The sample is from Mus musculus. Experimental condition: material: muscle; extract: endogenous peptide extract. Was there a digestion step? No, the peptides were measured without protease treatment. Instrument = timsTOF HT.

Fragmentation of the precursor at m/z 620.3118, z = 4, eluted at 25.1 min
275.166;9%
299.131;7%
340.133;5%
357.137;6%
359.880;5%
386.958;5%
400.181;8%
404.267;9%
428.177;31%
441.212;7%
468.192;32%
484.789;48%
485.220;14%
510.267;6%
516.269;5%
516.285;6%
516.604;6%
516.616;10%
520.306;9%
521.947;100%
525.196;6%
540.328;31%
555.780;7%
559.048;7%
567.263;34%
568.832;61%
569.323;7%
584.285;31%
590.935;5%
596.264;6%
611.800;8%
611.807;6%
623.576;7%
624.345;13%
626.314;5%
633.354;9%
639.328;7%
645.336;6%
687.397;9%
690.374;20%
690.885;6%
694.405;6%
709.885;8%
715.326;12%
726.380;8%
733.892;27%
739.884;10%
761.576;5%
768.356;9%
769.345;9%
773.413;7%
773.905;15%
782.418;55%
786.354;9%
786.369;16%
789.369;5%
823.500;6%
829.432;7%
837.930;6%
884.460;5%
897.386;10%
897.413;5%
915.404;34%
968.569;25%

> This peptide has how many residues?
The peptide is 22 residues long.

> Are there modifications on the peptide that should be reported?
No modification to report.

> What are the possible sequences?
QPMQVMAEPSNEPAPALFHKKQ
Conf.: high, 99%

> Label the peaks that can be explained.
340.133: b3-NH3, 428.177: int. EPSN, 468.192: b4-NH3, 484.789: y8(2+), 485.220: b4, 520.306: y9(2+), 521.947: y14(3+), 540.328: y4, 567.263: b5-NH3, 568.832: y10(2+), 584.285: b5, 596.264: int. PSNEPA, 624.345: y11-H2O(2+), 633.354: y11(2+), 687.397: y5, 690.374: y12(2+), 694.405: int. PALFHK, 715.326: b6, 733.892: y13(2+), 768.356: b7-H2O, 769.345: b7-NH3, 773.413: y14-H2O(2+), 773.905: y14-NH3(2+), 782.418: y14(2+), 786.369: b7, 837.930: y15-H2O(2+), 897.386: b8-H2O, 915.404: b8, 968.569: y8

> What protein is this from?
Histone-lysine N-methyltransferase Smyd1 (Smyd1, P97443), residues 469 to 490.

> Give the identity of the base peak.
m/z 521.947 is y14(3+): the last 14 residues (PSNEPAPALFHKKQ), charge 3+.

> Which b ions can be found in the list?
b4, b5, b6, b7 and b8.

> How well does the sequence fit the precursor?
Using the theoretical m/z of 620.3122, one obtains an error of -0.6 ppm.